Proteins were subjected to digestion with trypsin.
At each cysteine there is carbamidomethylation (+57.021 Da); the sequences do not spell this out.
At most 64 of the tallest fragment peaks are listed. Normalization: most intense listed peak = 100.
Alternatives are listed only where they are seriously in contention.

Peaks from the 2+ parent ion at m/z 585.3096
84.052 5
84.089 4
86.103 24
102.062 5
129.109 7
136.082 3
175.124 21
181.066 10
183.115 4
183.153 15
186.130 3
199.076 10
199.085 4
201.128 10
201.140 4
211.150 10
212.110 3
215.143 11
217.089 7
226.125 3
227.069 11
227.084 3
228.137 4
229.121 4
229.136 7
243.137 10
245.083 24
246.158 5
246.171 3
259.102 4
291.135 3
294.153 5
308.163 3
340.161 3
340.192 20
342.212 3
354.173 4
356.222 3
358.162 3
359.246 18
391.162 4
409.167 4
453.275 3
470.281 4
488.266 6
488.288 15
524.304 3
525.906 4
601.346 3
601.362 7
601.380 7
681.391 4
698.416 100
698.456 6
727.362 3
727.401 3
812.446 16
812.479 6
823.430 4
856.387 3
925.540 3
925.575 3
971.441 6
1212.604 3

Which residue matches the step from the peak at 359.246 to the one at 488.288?
The spacing of 129.042 matches glutamate (E), whose residue mass is 129.043.

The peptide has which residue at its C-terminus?
R, that is, arginine.

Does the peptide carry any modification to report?
No, none to report.

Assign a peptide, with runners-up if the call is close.
EDLNPLELAR - 99%

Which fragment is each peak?
ion	m/z
y6	698.416
b2	245.083
y1	175.124
internal PLE	340.192
y3	359.246
y7	812.446
y4	488.288
internal PL-CO	183.153
b2-H2O	227.069
internal LE-CO	215.143
internal PL	211.150
internal LE	243.137
internal DL-CO	201.128
a2	217.089
y2-NH3	229.136
y5	601.362
y2	246.158
internal DL	229.121
y4-H2O	470.281
y6-NH3	681.391
internal LN	228.137
internal PLEL	453.275
internal LEL	356.222
b3	358.162
y8	925.540
internal PLELA	524.304
b3-H2O	340.161
y3-NH3	342.212

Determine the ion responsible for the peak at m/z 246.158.
The peak at m/z 246.158 is assigned to y2, which represents the last 2 residues (AR), charge 1+.

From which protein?
Probable chromosome-partitioning protein ParB (parB, O25758, Helicobacter pylori), residues 126 to 135.

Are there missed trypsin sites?
Missed sites: 0.

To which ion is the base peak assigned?
The m/z 698.416 peak is y6, meaning the last 6 residues (PLELAR), charge 1+.